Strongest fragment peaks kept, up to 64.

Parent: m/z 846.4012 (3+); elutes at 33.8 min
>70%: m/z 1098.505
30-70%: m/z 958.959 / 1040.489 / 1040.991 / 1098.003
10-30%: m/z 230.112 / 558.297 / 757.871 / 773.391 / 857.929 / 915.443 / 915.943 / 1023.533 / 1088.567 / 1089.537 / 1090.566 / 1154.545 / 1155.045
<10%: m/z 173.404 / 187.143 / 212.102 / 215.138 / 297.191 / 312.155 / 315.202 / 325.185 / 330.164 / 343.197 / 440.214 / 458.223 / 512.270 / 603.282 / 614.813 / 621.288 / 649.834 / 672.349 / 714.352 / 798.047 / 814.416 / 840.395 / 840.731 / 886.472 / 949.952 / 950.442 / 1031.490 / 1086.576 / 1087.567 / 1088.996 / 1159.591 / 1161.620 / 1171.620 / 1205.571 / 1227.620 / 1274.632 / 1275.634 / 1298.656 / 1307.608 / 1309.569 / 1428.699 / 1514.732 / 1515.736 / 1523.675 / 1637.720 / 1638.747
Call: GATLDYSDSLSEAGFHITNPNATR, 99%
Modifications: none
Calculated monoisotopic mass: 2536.1830 Da
Error: -0.5 ppm
Bonds covered: 16 of 23
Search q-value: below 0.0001
Residues whose order the peaks leave open: G1-T3, G14-F15, P20-R24
Ions assigned:
558.297: y5
672.349: y6
773.391: y7
886.472: y8
1023.533: y9
512.270: y9^2
1227.620: y11
1298.656: y12
649.834: y12^2
714.352: y13^2
1514.732: y14
757.871: y14^2
814.416: y15^2
857.929: y16^2
915.443: y17^2
958.959: y18^2
1040.489: y19^2
1098.003: y20^2
1154.545: y21^2
230.112: b3
343.197: b4
458.223: b5
621.288: b6
949.952: y18-H2O^2
950.442: y18-NH3^2
1031.490: y19-H2O^2
1088.996: y20-H2O^2
212.102: b3-H2O
325.185: b4-H2O
440.214: b5-H2O
603.282: b6-H2O
315.202: a4
840.395: precursor-H2O^3
840.731: precursor-NH3^3
187.143: internal TL-CO
215.138: internal TL
312.155: internal TLD-H2O
330.164: internal TLD
915.943: y17^2 13C
1040.991: y19^2 13C
1098.505: y20^2 13C
1155.045: y21^2 13C
1515.736: y14 13C

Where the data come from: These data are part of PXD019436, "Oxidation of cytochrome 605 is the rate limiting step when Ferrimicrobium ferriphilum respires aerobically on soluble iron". Source organism: Ferrimicrobium acidiphilum DSM 19497. Experimental condition: strain: DSM 19497; material: cells. Digestion protease: trypsin. These are HCD spectra acquired on Orbitrap Fusion.